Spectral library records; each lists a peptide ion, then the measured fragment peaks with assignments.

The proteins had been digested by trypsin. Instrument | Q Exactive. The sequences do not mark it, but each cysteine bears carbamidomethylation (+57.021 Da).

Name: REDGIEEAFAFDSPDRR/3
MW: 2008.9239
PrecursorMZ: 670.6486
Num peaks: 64
157.107 5 y1-H2O
166.100 5
166.113 100 y2^2
175.105 4
175.118 52 y1
191.117 5 AF-CO internal
199.179 6
201.122 15
203.103 4
213.086 4 PD internal
219.111 5 AF internal
223.089 5
227.101 5
227.174 5
244.164 6
249.159 39
272.152 4 y4^2
277.153 16
300.115 4 DSP internal
314.191 4 y2-NH3
315.668 76 y5^2
329.191 4
331.218 17 y2
379.141 4
401.176 51 b3
474.230 12
523.249 6
526.266 5 y4-NH3
543.283 6 a5
571.279 15 b5
573.281 4
591.283 5 y10^2
591.788 11
613.303 17 y5-NH3
651.292 5
664.974 15 prec-NH3^3
665.306 26 prec-NH3^3 iso1
700.319 18 b6
728.333 16 y6-NH3
766.369 6
779.398 4
801.373 7 a7
805.375 12 y14^2
805.889 12
829.363 32 b7
831.360 4 b15-H2O^2
847.445 15
875.398 16 y7-NH3
891.427 5
900.400 32 b8
927.406 14 y16^2
927.923 10
946.433 7 y8-NH3
949.476 5
961.532 5
966.446 15
1019.487 5
1047.476 15 b9
1065.515 22
1118.520 4
1119.500 5
1220.594 11
1380.598 44 b12
1679.721 28 b15
Estimated confidence: 0.99

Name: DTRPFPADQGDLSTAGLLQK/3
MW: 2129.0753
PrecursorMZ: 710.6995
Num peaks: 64
169.096 9 PA internal
171.075 9
171.113 7 GL internal
173.127 5 LS-CO internal
183.112 5 LS-H2O internal
185.164 9
189.086 6 a2
197.127 12
199.180 11
201.122 24 LS internal
215.138 14
217.132 10
240.133 9
241.081 5
241.130 5
242.149 24 LQ internal
244.092 18 DQ internal
244.164 5
257.160 17 y2-H2O
258.142 26 y2-NH3
259.091 12
275.170 34 y2
284.086 12
284.122 39 PAD internal
296.195 19
301.113 14 DQG internal
301.148 5
314.206 5
355.233 10 LLQ internal
373.181 39 b3
388.254 34 y3
399.113 17
412.180 13 PADQ internal
416.140 9 DQGD internal
474.279 11
501.336 4 y4
502.280 16
525.302 4
528.241 5 PFPAD internal
558.359 48 y5
567.206 9
584.232 19 PADQGD internal
589.305 19 a5
617.300 100 b5
629.394 38 y6
730.445 49 y7
757.402 21
758.392 12
764.424 14
781.451 5
785.390 61 b7
817.474 94 y8
900.415 65 b8
920.447 13
921.443 39
930.556 21 y9
992.483 16 b19^2
1028.474 13 b9
1045.587 10 y10
1085.498 15 b10
1102.607 25 y11
1105.564 5
1183.504 11 b11-NH3
1200.520 66 b11
Estimated confidence: 0.99

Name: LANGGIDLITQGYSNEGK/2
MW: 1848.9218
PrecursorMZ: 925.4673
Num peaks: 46
157.132 3 a2
172.070 5 NG internal
185.128 16 b2
186.122 3 y2-H2O
187.142 4
202.082 3 SN internal
204.133 21 y2
228.133 6 GGI internal
229.092 29 NGG internal
229.112 4
283.102 23
299.169 9 b3
314.178 4
315.162 5 y3-H2O
325.148 7
333.175 7 y3
342.173 7 NGGI internal
356.190 6 b4
368.190 20
396.186 22 b5-NH3
412.178 6
413.211 9 b5
440.175 5
447.216 15 y4
457.199 9
498.305 8
509.266 6 b6-NH3
534.250 42 y5
534.905 5
624.298 15 b7-NH3
641.320 6 b7
697.312 9 y6
738.374 7
754.327 45 y7
865.368 16 y8-NH3
882.386 19 y8
906.981 16
983.440 100 y9
1096.520 51 y10
1098.541 7
1209.606 30 y11
1324.629 48 y12
1494.745 15 y14
1495.727 8
1551.753 16 y15
1552.726 8
Estimated confidence: 0.99

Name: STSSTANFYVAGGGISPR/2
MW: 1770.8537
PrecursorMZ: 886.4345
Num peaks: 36
171.075 7 b2-H2O
175.118 11 y1
189.086 13 b2
201.123 7 IS internal
213.156 7
215.137 9
228.133 11 VAG internal
240.098 6
242.149 11
249.158 9
255.144 10 y2-NH3
258.106 25 b3-H2O
259.090 8
272.171 27 y2
284.122 7
294.146 7
329.143 7
333.190 13
343.196 15
345.137 7 b4-H2O
359.201 16 y3
586.325 9 y6
643.348 62 y7
714.385 93 y8
797.333 10
812.371 9
813.458 77 y9
976.514 100 y10
1120.541 14
1123.582 51 y11
1237.637 61 y12
1238.619 62
1239.641 21
1308.658 37 y13
1310.650 11
1364.621 10
Estimated confidence: 0.99